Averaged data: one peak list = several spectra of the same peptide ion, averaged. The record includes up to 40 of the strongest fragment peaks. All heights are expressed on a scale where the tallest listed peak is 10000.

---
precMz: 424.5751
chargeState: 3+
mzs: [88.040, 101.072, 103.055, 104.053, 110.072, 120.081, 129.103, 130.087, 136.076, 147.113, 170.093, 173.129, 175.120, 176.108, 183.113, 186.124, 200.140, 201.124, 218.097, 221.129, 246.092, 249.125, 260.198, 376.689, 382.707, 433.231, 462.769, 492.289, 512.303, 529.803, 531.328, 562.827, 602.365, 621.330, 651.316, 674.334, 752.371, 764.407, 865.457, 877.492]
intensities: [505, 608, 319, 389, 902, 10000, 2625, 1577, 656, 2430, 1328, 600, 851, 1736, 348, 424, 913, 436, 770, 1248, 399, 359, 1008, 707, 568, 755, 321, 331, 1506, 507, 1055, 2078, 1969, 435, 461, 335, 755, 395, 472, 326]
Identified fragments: immonium F (120.081), y1-H2O (129.103), y1 (147.113), y9++ (562.827), y1-NH3 (130.087), y8++ (512.303), a2 (221.129), y2 (260.198), immonium H (110.072), TV-CO internal (173.129), TV internal (201.124), b2 (249.125), TV-H2O internal (183.113), y7++ (462.769)
Interpretation: FTVEREHLLK [firm]
Modifications: none
Monoisotopic mass: 1270.7034 Da
Share of listed intensity explained: 59%
Bonds covered: 5 of 9
From protein: Beta sliding clamp (dnaN, P0A988)
Residues: 3-12
Protein's organism: Escherichia coli
Order taken from the database: E4-L8

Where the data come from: Sample source (organism): Escherichia coli. Tandem mass spectra were obtained by HCD.